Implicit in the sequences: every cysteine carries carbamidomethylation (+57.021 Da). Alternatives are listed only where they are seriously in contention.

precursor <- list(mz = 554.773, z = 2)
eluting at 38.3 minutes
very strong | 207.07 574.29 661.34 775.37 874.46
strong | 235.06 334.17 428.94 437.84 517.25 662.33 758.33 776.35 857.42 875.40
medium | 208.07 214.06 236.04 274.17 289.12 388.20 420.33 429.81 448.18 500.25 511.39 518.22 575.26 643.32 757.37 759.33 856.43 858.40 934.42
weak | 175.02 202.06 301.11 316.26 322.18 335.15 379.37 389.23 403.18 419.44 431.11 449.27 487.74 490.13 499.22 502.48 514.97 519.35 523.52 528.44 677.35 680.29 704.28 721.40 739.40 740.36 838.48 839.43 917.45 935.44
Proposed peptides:
* SFVNSGENVR (99%)
Chemical formula: C46H73N15O17
Backbone bonds with an ion: 9 of 9
Residues the ladder does not order: none
Peaks accounted for: 175.02: y1; 274.17: y2; 388.20: y3; 517.25: y4; 574.29: y5; 661.34: y6; 775.37: y7; 874.46: y8; 437.84: y8^2; 511.39: y9^2; 235.06: b2; 334.17: b3; 448.18: b4; 721.40: b7; 934.42: b9; 499.22: y4-H2O; 500.25: y4-NH3; 643.32: y6-H2O; 757.37: y7-H2O; 758.33: y7-NH3; 856.43: y8-H2O; 857.42: y8-NH3; 316.26: b3-H2O; 431.11: b4-NH3; 704.28: b7-NH3; 917.45: b9-NH3; 207.07: a2; 389.23: y3 iso1; 449.27: b4 iso1; 662.33: y6 iso1; 759.33: y7-NH3 iso1; 776.35: y7 iso1; 858.40: y8-NH3 iso1; 875.40: y8 iso1; 935.44: b9 iso1

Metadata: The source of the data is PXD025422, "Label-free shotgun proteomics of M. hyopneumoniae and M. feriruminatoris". Organisms in this study: Mesomycoplasma hyopneumoniae 232 and Mycoplasma feriruminatoris. Conditions of this sample: strain: 232; material: cells; medium: Hayflick medium without glucose with 0.5% sodium pyruvate; time: 48 h growth. Digestion was done with trypsin. Spectra were recorded on LTQ Orbitrap Velos using CID fragmentation. Fragment m/z values are accurate only to about 0.5.